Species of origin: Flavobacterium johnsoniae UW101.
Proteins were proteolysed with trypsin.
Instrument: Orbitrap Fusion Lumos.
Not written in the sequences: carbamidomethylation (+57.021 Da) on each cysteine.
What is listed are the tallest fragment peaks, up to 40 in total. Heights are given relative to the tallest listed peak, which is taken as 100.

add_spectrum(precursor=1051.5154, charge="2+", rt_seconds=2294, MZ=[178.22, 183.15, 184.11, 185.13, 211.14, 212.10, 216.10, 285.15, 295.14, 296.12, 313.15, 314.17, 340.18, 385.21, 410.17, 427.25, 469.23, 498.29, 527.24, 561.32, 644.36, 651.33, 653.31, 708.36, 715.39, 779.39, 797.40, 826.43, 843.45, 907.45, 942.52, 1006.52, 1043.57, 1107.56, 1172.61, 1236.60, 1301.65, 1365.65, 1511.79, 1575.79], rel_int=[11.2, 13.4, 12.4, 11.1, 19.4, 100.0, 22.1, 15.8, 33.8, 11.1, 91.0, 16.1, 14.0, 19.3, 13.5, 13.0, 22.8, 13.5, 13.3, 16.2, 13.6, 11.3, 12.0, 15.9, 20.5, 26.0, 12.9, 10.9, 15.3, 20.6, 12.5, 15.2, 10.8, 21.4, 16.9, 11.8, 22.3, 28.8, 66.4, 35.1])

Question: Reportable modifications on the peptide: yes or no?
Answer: Yes. Modification list: oxidation on M14.

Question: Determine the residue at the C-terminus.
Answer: Residue: lysine (K).

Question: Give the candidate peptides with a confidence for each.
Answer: VDPNTPIEETVQAM[Oxidation]SDLVK (very strong)

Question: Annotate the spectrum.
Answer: internal PNT-H2O = 295.14 | internal PNT = 313.15 | internal PIE = 340.18 | internal PIEE = 469.23 | b5 = 527.24 | y5 = 561.32 | y6-CH4SO = 644.36 | y6 = 708.36 | y7-CH4SO = 715.39 | y7 = 779.39 | y8-CH4SO = 843.45 | y8 = 907.45 | y9-CH4SO = 942.52 | y9 = 1006.52 | y10-CH4SO = 1043.57 | y10 = 1107.56 | y11-CH4SO = 1172.61 | y11 = 1236.60 | y12-CH4SO = 1301.65 | y12 = 1365.65 | y14-CH4SO = 1511.79 | y14 = 1575.79

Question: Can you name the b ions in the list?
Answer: b5.

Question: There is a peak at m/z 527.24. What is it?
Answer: The ion observed at m/z 527.24 is b5. It represents the first 5 residues (VDPNT), charge 1+.

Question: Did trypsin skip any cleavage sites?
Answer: The peptide contains none.

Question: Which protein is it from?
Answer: Aldo/keto reductase (Fjoh_2325, A5FHG7), residues 135 to 153.